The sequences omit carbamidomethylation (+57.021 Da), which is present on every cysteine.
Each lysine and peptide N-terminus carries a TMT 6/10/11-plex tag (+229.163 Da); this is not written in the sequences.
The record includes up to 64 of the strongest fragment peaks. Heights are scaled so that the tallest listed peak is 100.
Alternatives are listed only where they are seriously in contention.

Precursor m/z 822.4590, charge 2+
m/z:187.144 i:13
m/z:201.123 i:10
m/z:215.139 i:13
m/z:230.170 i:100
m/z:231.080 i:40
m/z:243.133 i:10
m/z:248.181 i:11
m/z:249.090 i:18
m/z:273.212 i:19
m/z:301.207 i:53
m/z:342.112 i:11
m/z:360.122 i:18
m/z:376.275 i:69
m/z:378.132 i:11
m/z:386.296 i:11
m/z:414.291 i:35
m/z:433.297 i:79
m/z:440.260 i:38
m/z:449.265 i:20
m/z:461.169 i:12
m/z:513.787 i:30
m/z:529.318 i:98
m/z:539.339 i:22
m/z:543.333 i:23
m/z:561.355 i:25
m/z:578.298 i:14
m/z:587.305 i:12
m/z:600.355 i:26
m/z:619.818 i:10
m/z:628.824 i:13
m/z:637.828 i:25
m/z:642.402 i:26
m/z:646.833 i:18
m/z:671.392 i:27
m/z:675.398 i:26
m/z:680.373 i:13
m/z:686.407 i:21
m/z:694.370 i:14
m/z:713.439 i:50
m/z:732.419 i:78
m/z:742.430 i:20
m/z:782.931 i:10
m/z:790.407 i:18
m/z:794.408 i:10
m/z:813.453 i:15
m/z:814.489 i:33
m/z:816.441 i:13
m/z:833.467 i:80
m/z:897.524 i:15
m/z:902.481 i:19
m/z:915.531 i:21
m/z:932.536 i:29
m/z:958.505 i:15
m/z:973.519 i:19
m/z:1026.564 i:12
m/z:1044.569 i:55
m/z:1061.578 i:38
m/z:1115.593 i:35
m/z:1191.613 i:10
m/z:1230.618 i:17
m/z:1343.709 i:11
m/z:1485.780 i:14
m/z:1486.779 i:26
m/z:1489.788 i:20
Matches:
1) AIDAAASEFYK (0.99)
PTMs: only the fixed ones
Formula: C70[13C]8H120N14[15N]2O22
Monoisotopic mass: 1642.8972 Da
Error: +3.8 ppm
Matched intensity: 37%
Bond coverage: 9 of 10
Protein: Enolase (eno, A0A6P1ZJP1)
Taxon: Oceanidesulfovibrio marinus
Observed mass: 1642.903 Da
Peptide ends: one end was not made by the enzyme
Fragment annotation: y1 +K = 376.275 | y2 +Y = 539.339 | y3 +F = 686.407 | y5 +SE = 902.481 | y6 +A = 973.519 | y8 +AA = 1115.593 | y9 +D = 1230.618 | y10 +I = 1343.709 | b1 +A = 301.207 | b2 +I = 414.291 | b3 +D = 529.318 | b4 +A = 600.355 | b5 +A = 671.392 | b6 +A = 742.430 | b8 +SE = 958.505 | a1 = 273.212 | a2 = 386.296 | prec-H2O++ = 813.453 | intact tag = 230.170

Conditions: The sample was taken from Oceanidesulfovibrio marinus. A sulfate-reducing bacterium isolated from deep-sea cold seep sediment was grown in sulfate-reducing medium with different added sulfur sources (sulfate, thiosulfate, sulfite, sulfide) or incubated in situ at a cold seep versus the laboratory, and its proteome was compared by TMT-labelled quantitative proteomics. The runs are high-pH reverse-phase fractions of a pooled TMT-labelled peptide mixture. Sample conditions: run type: fraction series; strain: CS1; material: cells. Digestion: trypsin. MS2 spectra: HCD, acquired on Q Exactive Plus.